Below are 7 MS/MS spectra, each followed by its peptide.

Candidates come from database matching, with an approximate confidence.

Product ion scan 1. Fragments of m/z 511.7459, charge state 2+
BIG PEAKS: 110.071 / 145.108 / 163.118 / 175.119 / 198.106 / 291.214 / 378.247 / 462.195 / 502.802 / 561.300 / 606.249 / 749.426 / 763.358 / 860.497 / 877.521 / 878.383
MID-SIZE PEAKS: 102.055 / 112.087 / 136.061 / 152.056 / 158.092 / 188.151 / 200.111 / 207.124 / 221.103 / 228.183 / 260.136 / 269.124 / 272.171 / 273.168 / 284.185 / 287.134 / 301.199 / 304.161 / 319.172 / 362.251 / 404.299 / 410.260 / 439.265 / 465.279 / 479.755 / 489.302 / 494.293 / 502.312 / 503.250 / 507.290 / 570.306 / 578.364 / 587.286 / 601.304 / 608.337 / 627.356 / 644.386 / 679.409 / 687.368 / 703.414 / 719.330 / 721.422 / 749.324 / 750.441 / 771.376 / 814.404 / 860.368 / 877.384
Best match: [iTRAQ4plex]-DSDSGLER - 99%
Ion assignments:
mz,ion
102.055,E immonium
112.087,R-NH3 immonium
145.108,tag ion
158.092,y1-NH3
175.119,y1
260.136,b1
287.134,y2-NH3
304.161,y2
319.172,a2
462.195,b3
561.300,y5
606.249,b5
719.330,b6
763.358,y7

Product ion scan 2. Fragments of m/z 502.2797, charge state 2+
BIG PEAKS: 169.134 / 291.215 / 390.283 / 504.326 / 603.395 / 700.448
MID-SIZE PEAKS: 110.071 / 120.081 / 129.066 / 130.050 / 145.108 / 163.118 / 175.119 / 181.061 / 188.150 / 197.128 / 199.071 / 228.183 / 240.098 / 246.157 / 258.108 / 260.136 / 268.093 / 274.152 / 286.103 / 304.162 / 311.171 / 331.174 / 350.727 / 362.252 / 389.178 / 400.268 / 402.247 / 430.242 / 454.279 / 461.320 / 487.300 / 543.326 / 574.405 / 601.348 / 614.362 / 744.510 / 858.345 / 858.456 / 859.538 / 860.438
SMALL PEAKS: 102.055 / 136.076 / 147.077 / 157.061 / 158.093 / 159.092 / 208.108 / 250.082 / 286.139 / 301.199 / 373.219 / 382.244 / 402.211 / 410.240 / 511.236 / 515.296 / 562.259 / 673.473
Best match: [Acetyl]-SSSPVNVK[iTRAQ4plex] - 99%
Ion assignments:
mz,ion
102.055,a1
130.050,b1
145.108,tag ion
169.134,int. PV-CO
197.128,int. PV
199.071,b2-H2O
286.103,b3-H2O
291.215,y1
311.171,int. PVN
350.727,y5++
390.283,y2
410.240,int. PVNV
487.300,y3-NH3
504.326,y3
603.395,y4
700.448,y5

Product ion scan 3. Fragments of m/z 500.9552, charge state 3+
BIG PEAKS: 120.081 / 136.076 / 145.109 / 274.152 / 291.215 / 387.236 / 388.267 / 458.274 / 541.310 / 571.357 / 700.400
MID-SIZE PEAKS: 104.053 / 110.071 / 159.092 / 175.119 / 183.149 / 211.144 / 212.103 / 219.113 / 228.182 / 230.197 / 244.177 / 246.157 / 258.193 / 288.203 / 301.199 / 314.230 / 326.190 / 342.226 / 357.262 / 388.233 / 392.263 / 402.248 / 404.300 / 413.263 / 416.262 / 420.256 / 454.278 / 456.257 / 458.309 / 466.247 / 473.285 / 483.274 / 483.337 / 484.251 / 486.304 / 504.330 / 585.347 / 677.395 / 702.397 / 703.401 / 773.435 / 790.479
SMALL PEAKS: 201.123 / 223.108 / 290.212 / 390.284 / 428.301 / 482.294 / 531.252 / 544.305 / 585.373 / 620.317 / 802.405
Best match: [iTRAQ4plex]-ELVVDFLSYK[iTRAQ4plex] - 99%
Ion assignments:
mz,ion
120.081,F immonium
136.076,Y immonium
145.109,tag ion
201.123,int. LS
246.157,a1
274.152,b1
291.215,y1
387.236,b2
454.278,y2
458.309,a3
486.304,b3
541.310,y3
585.373,b4
700.400,b5

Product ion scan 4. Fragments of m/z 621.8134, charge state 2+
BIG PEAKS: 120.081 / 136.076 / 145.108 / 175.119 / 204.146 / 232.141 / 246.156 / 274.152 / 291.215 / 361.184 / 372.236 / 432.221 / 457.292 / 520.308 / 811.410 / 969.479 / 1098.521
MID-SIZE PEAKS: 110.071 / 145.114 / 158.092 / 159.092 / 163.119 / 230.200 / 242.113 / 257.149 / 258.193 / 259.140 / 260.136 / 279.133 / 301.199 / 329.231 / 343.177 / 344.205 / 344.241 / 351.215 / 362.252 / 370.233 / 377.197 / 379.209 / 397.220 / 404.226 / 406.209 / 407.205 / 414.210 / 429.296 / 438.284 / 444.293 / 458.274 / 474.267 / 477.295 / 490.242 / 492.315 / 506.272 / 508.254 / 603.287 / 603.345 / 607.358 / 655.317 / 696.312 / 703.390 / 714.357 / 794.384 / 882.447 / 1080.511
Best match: [iTRAQ4plex]-ESAPGSFFTR - 99%
Ion assignments:
mz,ion
120.081,F immonium
145.108,tag ion
158.092,y1-NH3
175.119,y1
242.113,int. PGS
246.156,a1
259.140,y2-NH3
274.152,b1
343.177,b2-H2O
361.184,b2
404.226,a3
406.209,y7++
414.210,b3-H2O
432.221,b3
655.317,b6-H2O
714.357,y6
794.384,y7-NH3
811.410,y7
882.447,y8
969.479,y9

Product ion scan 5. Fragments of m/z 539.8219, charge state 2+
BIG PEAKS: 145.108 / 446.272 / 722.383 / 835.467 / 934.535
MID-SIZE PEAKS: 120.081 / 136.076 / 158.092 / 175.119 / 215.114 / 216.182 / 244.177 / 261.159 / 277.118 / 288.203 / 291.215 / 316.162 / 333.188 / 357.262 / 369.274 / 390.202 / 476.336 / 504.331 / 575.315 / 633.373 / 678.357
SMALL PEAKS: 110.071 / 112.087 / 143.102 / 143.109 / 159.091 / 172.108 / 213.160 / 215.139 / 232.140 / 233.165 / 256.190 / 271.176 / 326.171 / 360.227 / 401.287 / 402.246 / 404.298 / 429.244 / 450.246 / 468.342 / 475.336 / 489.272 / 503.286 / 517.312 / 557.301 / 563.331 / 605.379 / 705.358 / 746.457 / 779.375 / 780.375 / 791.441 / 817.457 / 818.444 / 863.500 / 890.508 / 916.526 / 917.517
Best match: [iTRAQ4plex]-VLFELTGR - 99%
Ion assignments:
mz,ion
112.087,R-NH3 immonium
120.081,F immonium
145.108,tag ion
158.092,y1-NH3
175.119,y1
215.114,y2-NH3
215.139,int. LT
216.182,a1
232.140,y2
233.165,int. LF-CO
244.177,b1
261.159,int. LF
277.118,int. FE
316.162,y3-NH3
333.188,y3
357.262,b2
390.202,int. LFE
429.244,y4-NH3
446.272,y4
476.336,a3
503.286,int. LFEL
504.331,b3
557.301,y5-H2O
575.315,y5
605.379,a4
633.373,b4
705.358,y6-NH3
722.383,y6
746.457,b5
817.457,y7-H2O
818.444,y7-NH3
835.467,y7

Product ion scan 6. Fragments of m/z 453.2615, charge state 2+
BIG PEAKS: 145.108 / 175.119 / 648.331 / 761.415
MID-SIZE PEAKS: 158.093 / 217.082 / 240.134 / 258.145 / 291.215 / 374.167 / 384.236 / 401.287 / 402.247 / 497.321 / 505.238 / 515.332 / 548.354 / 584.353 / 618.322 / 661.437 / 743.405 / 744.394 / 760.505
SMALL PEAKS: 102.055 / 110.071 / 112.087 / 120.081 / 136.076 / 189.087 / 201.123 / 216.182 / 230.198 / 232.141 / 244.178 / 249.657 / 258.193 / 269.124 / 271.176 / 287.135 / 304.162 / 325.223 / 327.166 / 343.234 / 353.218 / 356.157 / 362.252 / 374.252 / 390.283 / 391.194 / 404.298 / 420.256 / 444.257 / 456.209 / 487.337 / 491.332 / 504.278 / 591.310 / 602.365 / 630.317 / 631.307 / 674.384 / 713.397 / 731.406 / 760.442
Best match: [iTRAQ4plex]-LGSLSER - 99%
Ion assignments:
mz,ion
102.055,E immonium
112.087,R-NH3 immonium
145.108,tag ion
158.093,y1-NH3
175.119,y1
189.087,int. SE-CO
201.123,int. SL
217.082,int. SE
230.198,a1
240.134,int. GSL-H2O
258.145,int. GSL
258.193,b1
287.135,y2-NH3
304.162,y2
374.167,y3-NH3
374.252,a3
384.236,b3-H2O
391.194,y3
402.247,b3
444.257,p-H2O++
487.337,a4
497.321,b4-H2O
504.278,y4
515.332,b4
584.353,b5-H2O
591.310,y5
602.365,b5
630.317,y6-H2O
631.307,y6-NH3
648.331,y6
713.397,b6-H2O
731.406,b6

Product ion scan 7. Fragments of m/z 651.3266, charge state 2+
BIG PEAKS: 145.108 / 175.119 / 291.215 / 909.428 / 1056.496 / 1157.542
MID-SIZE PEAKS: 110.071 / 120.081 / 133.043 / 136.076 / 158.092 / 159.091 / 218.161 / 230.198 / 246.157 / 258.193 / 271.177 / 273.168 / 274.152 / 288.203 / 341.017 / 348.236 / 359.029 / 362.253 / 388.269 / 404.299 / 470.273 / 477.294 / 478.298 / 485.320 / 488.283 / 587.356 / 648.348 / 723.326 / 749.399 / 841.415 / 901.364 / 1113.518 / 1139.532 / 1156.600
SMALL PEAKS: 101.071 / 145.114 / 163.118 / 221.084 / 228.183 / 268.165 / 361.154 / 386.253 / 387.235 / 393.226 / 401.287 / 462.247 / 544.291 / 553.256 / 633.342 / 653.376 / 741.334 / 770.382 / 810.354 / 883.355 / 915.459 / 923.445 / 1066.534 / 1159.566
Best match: [iTRAQ4plex]-TFC[Carbamidomethyl]TSC[Carbamidomethyl]LIR - 99%
Ion assignments:
mz,ion
120.081,F immonium
133.043,C(cam) immonium
145.108,tag ion
158.092,y1-NH3
175.119,y1
218.161,a1
246.157,b1
271.177,y2-NH3
288.203,y2
361.154,int. SC[Carbamidomethyl]L
393.226,b2
401.287,y3
544.291,y4-NH3
553.256,b3
648.348,y5
723.326,b5-H2O
741.334,b5
749.399,y6
883.355,b6-H2O
901.364,b6
909.428,y7
1056.496,y8

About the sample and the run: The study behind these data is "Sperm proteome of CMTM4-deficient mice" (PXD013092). Sampled organism(s): Mus musculus. Conditions of this sample: material: sperm; itraq mix: Cmtm4 knockout and wild type. The protease used was trypsin. Instrument for these spectra: Q Exactive.